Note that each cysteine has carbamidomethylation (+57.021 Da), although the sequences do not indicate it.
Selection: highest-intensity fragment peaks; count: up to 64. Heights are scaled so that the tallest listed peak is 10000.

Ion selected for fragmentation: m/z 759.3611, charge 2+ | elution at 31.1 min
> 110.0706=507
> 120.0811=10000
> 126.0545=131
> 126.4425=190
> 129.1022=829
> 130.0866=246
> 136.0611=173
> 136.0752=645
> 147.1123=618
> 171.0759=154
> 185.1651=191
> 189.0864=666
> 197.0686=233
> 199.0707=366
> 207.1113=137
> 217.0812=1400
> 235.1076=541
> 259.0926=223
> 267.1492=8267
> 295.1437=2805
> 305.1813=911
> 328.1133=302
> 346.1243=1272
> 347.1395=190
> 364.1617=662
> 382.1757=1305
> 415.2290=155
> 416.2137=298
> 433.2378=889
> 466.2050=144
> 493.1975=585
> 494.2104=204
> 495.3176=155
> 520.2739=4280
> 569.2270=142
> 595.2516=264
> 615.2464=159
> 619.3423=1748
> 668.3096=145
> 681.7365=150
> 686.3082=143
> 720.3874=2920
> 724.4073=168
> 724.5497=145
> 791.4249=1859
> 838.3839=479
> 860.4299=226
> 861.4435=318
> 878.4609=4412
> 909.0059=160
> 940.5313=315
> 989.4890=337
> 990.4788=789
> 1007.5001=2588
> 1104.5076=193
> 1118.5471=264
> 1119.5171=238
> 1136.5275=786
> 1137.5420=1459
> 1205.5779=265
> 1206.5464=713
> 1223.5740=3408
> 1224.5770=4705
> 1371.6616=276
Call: FFSEESATVSQGTK, probability 99%
Mods: none
Molecular formula: C66H100N16O25
Error: +2.0 ppm
Intensity explained: 86%
Backbone bonds with an ion: 11 of 13
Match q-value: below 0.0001
Protein match: Glycosyl transferase CAP10 domain-containing protein (SMACR_02192, A0A8S8ZSW0)
Position in protein: 558-571
Species: Sordaria macrospora
Neutral mass: 1516.708 Da
Order not fixed by the main ion series: G12-T13
Marked peaks: 120.0811 (F immonium); 129.1022 (y1-H2O); 130.0866 (y1-NH3); 147.1123 (y1); 189.0864 (internal SE-CO); 199.0707 (internal SE-H2O); 207.1113 (internal FS-CO); 217.0812 (internal SE); 235.1076 (internal FS); 259.0926 (internal EE); 267.1492 (a2); 295.1437 (b2); 305.1813 (y3); 328.1133 (internal SEE-H2O); 346.1243 (internal SEE); 364.1617 (b3-H2O); 382.1757 (b3); 415.2290 (y4-H2O); 416.2137 (y4-NH3); 433.2378 (y4); 520.2739 (y5); 619.3423 (y6); 720.3874 (y7); 791.4249 (y8); 878.4609 (y9); 989.4890 (y10-H2O); 990.4788 (y10-NH3); 1007.5001 (y10); 1119.5171 (y11-NH3); 1206.5464 (y12-NH3); 1223.5740 (y12); 1224.5770 (y12+i)

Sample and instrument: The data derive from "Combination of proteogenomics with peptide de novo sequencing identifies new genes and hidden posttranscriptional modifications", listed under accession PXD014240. Sample: Sordaria macrospora. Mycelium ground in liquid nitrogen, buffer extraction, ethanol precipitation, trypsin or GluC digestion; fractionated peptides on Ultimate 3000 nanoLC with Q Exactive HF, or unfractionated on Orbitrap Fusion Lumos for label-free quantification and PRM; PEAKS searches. Conditions of this sample: strain: R19027 (wild type); genotype: wild type; genome: PRJNA391581; material: mycelium; time: 7 days; medium: BMM liquid medium; method: trypsin digestion, pH 8. The protease here was trypsin.